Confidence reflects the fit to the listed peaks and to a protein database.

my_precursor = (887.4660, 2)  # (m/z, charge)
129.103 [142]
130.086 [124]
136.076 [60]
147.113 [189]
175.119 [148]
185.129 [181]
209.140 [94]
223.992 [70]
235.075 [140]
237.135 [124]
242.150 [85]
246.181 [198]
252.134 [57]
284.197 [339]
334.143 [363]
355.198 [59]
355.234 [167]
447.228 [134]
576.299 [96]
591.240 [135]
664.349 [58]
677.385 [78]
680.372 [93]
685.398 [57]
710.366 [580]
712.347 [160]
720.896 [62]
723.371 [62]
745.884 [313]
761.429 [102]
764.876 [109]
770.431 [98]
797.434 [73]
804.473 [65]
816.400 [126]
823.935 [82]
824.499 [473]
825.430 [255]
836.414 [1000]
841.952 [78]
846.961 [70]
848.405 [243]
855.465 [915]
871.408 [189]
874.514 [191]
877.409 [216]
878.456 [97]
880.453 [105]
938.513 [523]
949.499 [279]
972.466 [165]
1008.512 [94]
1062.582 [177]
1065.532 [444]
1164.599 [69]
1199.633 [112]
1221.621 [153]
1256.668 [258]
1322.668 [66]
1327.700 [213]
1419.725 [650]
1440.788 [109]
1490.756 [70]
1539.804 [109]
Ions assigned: 147.113 is y1 +K, 246.181 is y2 +V, 576.299 is y5 +SNE, 836.414 is y7 +PY, 949.499 is y8 +I, 1062.582 is y9 +L, 1199.633 is y10 +H, 1256.668 is y11 +G, 1327.700 is y12 +A, 664.349 is y12++, 1440.788 is y13 +L, 720.896 is y13++, 770.431 is y14++ +V, 235.075 is b2 +M[+15.9949]S, 334.143 is b3 +V, 447.228 is b4 +L, 712.347 is b7 +AGH, 825.430 is b8 +L, 938.513 is b9 +I, 764.876 is b14++, 129.103 is y1-H2O, 130.086 is y1-NH3, 761.429 is y14-H2O++, 874.514 is b9-CH4SO, 797.434 is a8, 855.465 is precursor-CH4SO++, 878.456 is precursor-H2O++, 242.150 is internal-LAG, 284.197 is internal-VLA, 591.240 is internal-PYSNE, 136.076 is Imm-Y
Plausible peptides:
1. M[+15.9949]SVLAGHLIPYSNEVK (confidence 99%)
Modifications: oxidation on M1; Formula: C79H128N20O24S; Calculated mass: 1772.9131 Da; Mass error: +2.4 ppm; Share of listed intensity explained: 55%; Bond coverage: 11 of 15; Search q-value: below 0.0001; Order not fixed by the main ion series: M1-S2, P10-Y11, S12-E14

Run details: Biological source: Drosophila melanogaster. The study asks how the E3 ubiquitin ligase Hakai contributes to the m6A mRNA methyltransferase complex in Drosophila S2R+ cells. Proteome analyses compared Hakai-depleted cells with lacZ dsRNA control cells using SILAC forward and reverse label swaps, and label-free proteomes were acquired for control knockdowns. The protein sample was treated with trypsin for digestion. Acquisition: HCD on Q Exactive Plus.